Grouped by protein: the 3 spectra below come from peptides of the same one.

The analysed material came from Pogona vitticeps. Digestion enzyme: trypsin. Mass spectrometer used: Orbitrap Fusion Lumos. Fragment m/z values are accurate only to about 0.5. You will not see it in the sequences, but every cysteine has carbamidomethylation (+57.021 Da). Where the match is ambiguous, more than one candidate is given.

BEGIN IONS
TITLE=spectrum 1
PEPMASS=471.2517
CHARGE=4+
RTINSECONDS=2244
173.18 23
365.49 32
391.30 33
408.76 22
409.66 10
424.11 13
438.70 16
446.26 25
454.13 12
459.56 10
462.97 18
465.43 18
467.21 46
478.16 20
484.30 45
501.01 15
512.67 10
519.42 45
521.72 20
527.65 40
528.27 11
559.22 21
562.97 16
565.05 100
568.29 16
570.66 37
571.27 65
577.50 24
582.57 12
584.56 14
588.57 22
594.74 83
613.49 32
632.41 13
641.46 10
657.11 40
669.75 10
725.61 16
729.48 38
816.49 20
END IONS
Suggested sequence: TAEMHSPKALSPIKSER
Confidence: near certain
Marked peaks: b2 at 173.18 | y6++ at 365.49 | y3 at 391.30 | y7++ at 408.76 | y8++ at 465.43 | precursor-H2O++++ at 467.21 | y13+++ at 484.30 | y9++ at 501.01 | y4 at 519.42 | y10++ at 565.05 | b11++ at 577.50 | y16+++ at 594.74 | y11++ at 613.49 | y5 at 632.41 | y12++ at 657.11 | y13++ at 725.61 | y6 at 729.48 | y7 at 816.49

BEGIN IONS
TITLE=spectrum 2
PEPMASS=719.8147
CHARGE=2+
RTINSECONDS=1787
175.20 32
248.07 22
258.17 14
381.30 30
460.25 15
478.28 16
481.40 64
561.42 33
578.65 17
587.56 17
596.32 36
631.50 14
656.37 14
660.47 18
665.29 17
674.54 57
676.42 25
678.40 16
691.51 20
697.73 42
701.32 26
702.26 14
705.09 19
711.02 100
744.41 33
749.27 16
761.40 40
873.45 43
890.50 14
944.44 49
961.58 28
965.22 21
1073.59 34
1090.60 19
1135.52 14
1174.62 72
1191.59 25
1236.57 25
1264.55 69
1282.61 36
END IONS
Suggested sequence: SCTEAEAETRER
Confidence: near certain
Marked peaks: y1 at 175.20 | b2 at 248.07 | y6++ at 381.30 | y3 at 460.25 | b4 at 478.28 | y8++ at 481.40 | y4 at 561.42 | y10-H2O++ at 587.56 | y10++ at 596.32 | y11++ at 676.42 | b6 at 678.40 | precursor-H2O++ at 711.02 | y6-NH3 at 744.41 | b7 at 749.27 | y6 at 761.40 | y7-NH3 at 873.45 | y7 at 890.50 | y8-NH3 at 944.44 | y8 at 961.58 | y9 at 1090.60 | b10 at 1135.52 | y10 at 1191.59 | a11 at 1236.57 | b11 at 1264.55

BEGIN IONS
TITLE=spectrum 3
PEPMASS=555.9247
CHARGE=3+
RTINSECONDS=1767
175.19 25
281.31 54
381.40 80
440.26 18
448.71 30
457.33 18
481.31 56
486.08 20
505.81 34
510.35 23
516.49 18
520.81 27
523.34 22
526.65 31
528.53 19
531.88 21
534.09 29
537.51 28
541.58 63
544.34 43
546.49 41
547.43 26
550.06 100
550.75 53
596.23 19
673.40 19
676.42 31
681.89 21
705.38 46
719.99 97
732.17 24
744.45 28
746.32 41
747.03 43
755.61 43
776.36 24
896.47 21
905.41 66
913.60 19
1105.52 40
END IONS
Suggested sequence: ARSCTEAEAETRER
Confidence: near certain
Marked peaks: y1 at 175.19 | y4++ at 281.31 | y6++ at 381.40 | b4-H2O at 457.33 | y8++ at 481.31 | b10-H2O++ or y4-NH3 at 544.34 | precursor-H2O+++ at 550.06 | y10++ at 596.23 | y11++ at 676.42 | b12++ at 681.89 | b6 at 705.38 | y12++ at 719.99 | y6-NH3 at 744.45 | b13++ at 746.32 | b7 at 776.36 | b8 at 905.41 | b10 at 1105.52

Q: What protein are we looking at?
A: Ankyrin-2 isoform X1 (ANK2, A0ABM5GJJ7).